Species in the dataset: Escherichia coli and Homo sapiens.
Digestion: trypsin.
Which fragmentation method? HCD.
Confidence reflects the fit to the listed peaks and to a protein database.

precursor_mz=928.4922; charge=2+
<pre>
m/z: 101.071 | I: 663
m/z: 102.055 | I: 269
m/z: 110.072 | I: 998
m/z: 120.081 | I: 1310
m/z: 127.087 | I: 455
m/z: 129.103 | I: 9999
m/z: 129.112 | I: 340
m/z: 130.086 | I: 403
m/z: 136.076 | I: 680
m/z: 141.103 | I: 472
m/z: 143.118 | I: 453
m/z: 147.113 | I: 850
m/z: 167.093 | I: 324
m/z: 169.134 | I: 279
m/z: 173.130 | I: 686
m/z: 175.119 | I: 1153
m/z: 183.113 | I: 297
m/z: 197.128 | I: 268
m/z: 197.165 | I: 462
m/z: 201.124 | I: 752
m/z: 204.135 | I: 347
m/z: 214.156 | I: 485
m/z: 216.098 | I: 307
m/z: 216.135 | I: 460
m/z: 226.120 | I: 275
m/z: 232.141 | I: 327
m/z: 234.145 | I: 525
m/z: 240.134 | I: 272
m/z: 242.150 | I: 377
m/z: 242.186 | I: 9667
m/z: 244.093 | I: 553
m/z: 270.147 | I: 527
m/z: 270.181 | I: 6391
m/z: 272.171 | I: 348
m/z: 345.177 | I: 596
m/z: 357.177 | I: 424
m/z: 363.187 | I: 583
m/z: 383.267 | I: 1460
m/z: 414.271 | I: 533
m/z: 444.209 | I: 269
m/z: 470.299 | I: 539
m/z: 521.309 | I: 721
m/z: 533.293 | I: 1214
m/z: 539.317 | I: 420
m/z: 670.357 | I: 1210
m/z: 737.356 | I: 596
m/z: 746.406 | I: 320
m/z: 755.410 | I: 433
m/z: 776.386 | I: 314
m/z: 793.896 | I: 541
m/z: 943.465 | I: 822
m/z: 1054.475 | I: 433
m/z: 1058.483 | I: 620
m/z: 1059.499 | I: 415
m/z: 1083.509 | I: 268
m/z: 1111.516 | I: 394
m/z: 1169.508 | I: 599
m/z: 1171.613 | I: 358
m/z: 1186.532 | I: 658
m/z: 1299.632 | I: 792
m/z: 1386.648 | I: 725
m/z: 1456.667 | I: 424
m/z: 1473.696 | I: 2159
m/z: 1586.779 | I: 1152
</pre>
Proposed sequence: [+57.0215]-VLISSLQDC[+57.0215]LHGIESK (prob. 70%)
Precursor neutral mass: 1854.970 Da
Fragment ions:
ion	m/z
a1	129.103
a2	242.186
b2	270.181
y13	1473.696
b3	383.267
y5	533.293
y6	670.357
y14	1586.779
imm(H)	110.072
y1	147.113
y8	943.465
y11	1299.632
internal IS	201.124
y12	1386.648
internal IS-28	173.130
imm(Q)	101.071
y10	1186.532
y9	1058.483
y10-17	1169.508
y3-18	345.177
y13^2+	737.356
y3	363.187
internal QD	244.093
y14^2+	793.896
b4	470.299
y2	234.145
internal LQ-28	214.156
y2-18	216.135
internal LQD	357.177
y13-17	1456.667
b5-18	539.317
y1-17	130.086
internal LQ	242.150
internal QD-28	216.098
internal IS-18	183.113
imm(E)	102.055
internal SLQD	444.209